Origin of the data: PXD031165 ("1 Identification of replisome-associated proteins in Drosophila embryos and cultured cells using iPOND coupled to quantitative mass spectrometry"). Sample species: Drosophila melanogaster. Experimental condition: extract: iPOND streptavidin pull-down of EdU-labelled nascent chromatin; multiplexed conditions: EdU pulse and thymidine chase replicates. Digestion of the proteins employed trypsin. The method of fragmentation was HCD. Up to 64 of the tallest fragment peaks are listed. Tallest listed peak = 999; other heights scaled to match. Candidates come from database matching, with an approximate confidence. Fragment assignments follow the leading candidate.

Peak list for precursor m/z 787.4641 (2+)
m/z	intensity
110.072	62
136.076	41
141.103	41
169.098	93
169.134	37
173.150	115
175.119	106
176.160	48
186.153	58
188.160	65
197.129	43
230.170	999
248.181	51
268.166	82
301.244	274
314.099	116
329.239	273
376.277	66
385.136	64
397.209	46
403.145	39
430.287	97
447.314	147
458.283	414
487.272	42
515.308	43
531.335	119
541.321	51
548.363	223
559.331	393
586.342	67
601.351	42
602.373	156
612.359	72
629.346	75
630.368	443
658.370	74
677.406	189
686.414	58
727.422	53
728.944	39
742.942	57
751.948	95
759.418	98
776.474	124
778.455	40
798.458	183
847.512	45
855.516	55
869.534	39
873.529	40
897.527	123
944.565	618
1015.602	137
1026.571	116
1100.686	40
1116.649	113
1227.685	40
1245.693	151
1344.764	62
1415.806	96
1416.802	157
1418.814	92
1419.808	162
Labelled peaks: 447.314 -> y2+ +K[TMT6plex]A, 548.363 -> y3+ +T, 677.406 -> y4+ +E, 776.474 -> y5+ +V, 847.512 -> y6+ +A, 944.565 -> y7+ +P, 1015.602 -> y8+ +A, 1116.649 -> y9+ +T, 1245.693 -> y10+ +E, 329.239 -> b1+ +[TMT6plex]-V, 458.283 -> b2+ +E, 559.331 -> b3+ +T, 630.368 -> b4+ +A, 727.422 -> b5+ +P, 798.458 -> b6+ +A, 897.527 -> b7+ +V, 1026.571 -> b8+ +E, 742.942 -> b10++ +TK[TMT6plex], 1227.685 -> y10-H2O+, 541.321 -> b3-H2O+, 612.359 -> b4-H2O+, 301.244 -> a1+, 430.287 -> a2+, 531.335 -> a3+, 602.373 -> a4+, 869.534 -> a7+, 778.455 -> precursor-H2O++, 141.103 -> int. AP-CO, 169.098 -> int. AP, 268.166 -> int. PAV, 397.209 -> int. PAVE, 855.516 -> int. PAVETK[TMT6plex], 230.170 -> tag ion
Proposed peptide: [TMT6plex]-VETAPAVETK[TMT6plex]A
Assignment confidence: 99%
Mods: a TMT 6/10/11-plex tag on the N-terminus and a TMT 6/10/11-plex tag on K10; Formula: C64[13C]8H122N14[15N]2O22; Calculated monoisotopic mass: 1572.9129 Da; Explained intensity: 73%; Cleavages seen: 10 of 10; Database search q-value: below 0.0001; Precursor neutral mass: 1572.914 Da